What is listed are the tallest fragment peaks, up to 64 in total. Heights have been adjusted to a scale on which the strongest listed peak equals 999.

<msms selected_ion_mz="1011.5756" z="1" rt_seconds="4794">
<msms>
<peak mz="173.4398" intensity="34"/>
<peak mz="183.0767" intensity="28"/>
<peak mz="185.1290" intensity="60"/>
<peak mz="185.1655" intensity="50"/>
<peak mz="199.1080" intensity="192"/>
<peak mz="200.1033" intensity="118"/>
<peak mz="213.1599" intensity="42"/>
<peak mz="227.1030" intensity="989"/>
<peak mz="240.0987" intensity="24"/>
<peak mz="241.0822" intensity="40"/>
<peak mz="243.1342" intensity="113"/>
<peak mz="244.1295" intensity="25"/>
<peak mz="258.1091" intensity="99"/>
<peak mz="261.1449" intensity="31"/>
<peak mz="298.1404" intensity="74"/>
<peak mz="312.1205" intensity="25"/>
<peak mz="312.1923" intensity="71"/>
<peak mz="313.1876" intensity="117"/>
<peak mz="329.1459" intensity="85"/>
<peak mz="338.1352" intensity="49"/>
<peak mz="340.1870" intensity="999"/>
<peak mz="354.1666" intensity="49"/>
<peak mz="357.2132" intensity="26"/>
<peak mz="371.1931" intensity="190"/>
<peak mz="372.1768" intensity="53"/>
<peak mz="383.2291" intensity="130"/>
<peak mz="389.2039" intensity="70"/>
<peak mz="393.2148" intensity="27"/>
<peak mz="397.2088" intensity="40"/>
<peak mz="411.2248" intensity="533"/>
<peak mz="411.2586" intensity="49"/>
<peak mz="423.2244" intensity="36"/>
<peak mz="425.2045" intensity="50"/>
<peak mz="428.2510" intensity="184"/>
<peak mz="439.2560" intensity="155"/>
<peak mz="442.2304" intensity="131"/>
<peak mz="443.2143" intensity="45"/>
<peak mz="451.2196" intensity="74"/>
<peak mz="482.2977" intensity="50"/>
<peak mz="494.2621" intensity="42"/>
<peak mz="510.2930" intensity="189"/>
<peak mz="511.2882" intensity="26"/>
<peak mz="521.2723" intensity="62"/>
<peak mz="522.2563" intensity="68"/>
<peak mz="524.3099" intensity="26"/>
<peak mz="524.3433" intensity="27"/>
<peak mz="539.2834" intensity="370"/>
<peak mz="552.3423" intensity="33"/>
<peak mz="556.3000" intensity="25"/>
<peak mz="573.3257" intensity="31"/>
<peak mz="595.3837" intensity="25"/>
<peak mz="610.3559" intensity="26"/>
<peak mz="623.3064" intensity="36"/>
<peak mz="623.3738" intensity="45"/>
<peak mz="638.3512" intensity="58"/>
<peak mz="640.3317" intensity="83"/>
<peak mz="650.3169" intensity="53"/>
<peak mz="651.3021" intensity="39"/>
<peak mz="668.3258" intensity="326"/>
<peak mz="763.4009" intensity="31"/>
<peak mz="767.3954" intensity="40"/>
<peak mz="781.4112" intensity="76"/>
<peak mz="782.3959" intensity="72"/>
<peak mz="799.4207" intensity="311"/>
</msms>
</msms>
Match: VIPELAQEL (99%)
Modifications: none; Formula: C46H78N10O15; Precursor error: +3.5 ppm; Explained intensity: 21%; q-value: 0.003; Source protein: Cytosolic purine 5'-nucleotidase (NT5C2, P49902); Protein positions: 371-379; Species: Homo sapiens; Neutral mass: 1010.568 Da
Peak labels:
- 261.1449: y2
- 389.2039: y3
- 573.3257: y5
- 799.4207: y7
- 213.1599: b2
- 439.2560: b4
- 552.3423: b5
- 623.3738: b6
- 243.1342: y2-H2O
- 371.1931: y3-H2O
- 442.2304: y4-H2O
- 443.2143: y4-NH3
- 556.3000: y5-NH3
- 781.4112: y7-H2O
- 782.3959: y7-NH3
- 185.1655: a2
- 411.2586: a4
- 524.3433: a5
- 595.3837: a6

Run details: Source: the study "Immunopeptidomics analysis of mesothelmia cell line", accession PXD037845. This sample is of Homo sapiens origin. No protease step here; the peptides were measured undigested. MS instrument: Orbitrap Fusion.